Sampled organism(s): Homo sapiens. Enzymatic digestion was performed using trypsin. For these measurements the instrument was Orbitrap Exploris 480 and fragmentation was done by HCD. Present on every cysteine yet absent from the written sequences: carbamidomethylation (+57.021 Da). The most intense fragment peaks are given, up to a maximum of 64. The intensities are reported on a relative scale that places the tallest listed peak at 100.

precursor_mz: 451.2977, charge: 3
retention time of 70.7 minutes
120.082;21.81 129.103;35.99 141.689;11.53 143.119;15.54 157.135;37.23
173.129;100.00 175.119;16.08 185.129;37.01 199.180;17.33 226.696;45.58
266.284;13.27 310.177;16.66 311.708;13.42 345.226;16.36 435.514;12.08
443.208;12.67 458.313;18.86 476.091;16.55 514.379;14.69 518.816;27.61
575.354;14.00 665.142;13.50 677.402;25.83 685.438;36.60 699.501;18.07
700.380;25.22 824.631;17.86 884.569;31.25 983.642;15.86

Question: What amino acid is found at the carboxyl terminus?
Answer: The residue is arginine (R).

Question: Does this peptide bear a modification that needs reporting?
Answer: None to report.

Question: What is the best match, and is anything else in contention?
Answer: LAAIVAKQVLLGR, probability 0.99

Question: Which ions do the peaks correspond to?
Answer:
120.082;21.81[unknown] 129.103;35.99[unknown] 141.689;11.53[unknown] 143.119;15.54[unknown] 157.135;37.23[a2]
173.129;100.00[unknown] 175.119;16.08[y1] 185.129;37.01[b2] 199.180;17.33[unknown] 226.696;45.58[unknown]
266.284;13.27[unknown] 310.177;16.66[unknown] 311.708;13.42[unknown] 345.226;16.36[y3] 435.514;12.08[unknown]
443.208;12.67[unknown] 458.313;18.86[y4] 476.091;16.55[unknown] 514.379;14.69[unknown] 518.816;27.61[unknown]
575.354;14.00[unknown] 665.142;13.50[unknown] 677.402;25.83[unknown] 685.438;36.60[y6] 699.501;18.07[unknown]
700.380;25.22[unknown] 824.631;17.86[unknown] 884.569;31.25[y8] 983.642;15.86[y9]

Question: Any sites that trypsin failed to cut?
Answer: It contains 1, located after K7.